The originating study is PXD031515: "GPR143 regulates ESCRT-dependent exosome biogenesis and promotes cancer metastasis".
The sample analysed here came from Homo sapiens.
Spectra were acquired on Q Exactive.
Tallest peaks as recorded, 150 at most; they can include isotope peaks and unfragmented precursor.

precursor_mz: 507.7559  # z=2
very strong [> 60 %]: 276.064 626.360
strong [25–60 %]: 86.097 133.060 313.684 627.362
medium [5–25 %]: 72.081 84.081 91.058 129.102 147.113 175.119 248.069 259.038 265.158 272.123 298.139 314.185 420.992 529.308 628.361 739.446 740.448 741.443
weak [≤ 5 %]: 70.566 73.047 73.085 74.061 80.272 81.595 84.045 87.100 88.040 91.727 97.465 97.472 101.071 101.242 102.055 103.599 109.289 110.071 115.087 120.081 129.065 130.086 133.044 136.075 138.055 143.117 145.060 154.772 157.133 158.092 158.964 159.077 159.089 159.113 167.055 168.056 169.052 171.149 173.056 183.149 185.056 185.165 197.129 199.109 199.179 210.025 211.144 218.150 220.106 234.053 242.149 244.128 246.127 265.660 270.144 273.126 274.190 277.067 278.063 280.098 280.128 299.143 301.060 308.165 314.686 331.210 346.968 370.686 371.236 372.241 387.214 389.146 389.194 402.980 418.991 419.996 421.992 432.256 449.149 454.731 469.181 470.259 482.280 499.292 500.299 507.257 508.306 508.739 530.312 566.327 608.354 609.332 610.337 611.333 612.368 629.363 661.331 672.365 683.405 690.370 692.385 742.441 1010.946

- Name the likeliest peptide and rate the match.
  DC(cam)LPPTGVR (confidence 99%)

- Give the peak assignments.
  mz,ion
175.119,y1
274.190,y2
331.210,y3
432.256,y4
529.308,y5
265.158,y5^2
626.360,y6
313.684,y6^2
739.446,y7
276.064,b2
389.146,b3
158.092,y1-NH3
608.354,y6-H2O
609.332,y6-NH3
88.040,a1
248.069,a2
159.077,int TG
183.149,int LP-CO
199.109,int PT
211.144,int LP
72.081,imm(V)
74.061,imm(T)
86.097,imm(L/I)
133.044,imm(C(cam))
73.085,imm(V) iso1
87.100,imm(L/I) iso1
265.660,y5^2 iso1
277.067,b2 iso1
314.185,y6^2 iso1
314.686,y6^2 iso2
530.312,y5 iso1
610.337,y6-NH3 iso1
611.333,y6-NH3 iso2
627.362,y6 iso1
628.361,y6 iso2
629.363,y6 iso3
740.448,y7 iso1

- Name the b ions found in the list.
  b2 and b3.

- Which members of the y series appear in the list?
  y1, y2, y3, y4, y5, y6 and y7.

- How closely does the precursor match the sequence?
  By calculation the m/z is 507.7555, which means an error of +0.8 ppm.